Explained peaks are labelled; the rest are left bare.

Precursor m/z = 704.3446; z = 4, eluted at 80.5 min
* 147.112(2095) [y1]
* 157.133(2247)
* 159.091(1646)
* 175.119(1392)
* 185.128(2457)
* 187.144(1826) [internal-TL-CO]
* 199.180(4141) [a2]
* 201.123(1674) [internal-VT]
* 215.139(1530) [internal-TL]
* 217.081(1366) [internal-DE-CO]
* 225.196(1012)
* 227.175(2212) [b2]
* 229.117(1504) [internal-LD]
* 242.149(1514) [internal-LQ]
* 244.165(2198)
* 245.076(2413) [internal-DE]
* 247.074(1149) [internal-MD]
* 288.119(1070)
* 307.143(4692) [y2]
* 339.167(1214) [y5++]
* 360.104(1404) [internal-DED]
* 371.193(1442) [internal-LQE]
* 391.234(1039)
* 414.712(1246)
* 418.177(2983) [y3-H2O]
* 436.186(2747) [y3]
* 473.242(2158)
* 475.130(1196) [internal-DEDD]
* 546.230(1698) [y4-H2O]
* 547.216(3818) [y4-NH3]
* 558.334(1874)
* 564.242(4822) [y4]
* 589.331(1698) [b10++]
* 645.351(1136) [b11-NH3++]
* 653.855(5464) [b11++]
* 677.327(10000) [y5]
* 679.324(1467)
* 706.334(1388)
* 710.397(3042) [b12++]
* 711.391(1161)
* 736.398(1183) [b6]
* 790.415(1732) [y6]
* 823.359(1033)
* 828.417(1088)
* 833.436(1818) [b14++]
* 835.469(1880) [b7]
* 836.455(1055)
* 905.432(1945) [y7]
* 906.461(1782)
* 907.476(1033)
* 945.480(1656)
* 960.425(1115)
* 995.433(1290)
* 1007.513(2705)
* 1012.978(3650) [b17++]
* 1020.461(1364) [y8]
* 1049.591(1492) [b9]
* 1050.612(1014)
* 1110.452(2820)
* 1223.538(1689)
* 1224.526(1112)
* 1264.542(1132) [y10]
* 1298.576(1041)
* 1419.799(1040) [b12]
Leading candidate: LLDKEHVTLQELMDEDDILQEC(cam)K (prob. 99%)
Mods: carbamidomethylation on C22 | Theoretical neutral mass: 2813.3463 Da | Precursor mass error: +1.1 ppm | Bond coverage: 17 of 22 | From protein: Serine/threonine-protein phosphatase 6 regulatory subunit 2 (PPP6R2, O75170) | Protein's organism: Homo sapiens

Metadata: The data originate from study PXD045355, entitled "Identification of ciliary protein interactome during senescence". Species sampled: Homo sapiens. Sample conditions: strain: RPTEC/TERT1; material: renal proximal tubular epithelial cells; genotype: APEX2 only; extract: streptavidin enrichment of biotinylated proteins. Proteins were subjected to digestion with trypsin. Analysis was carried out on Q Exactive.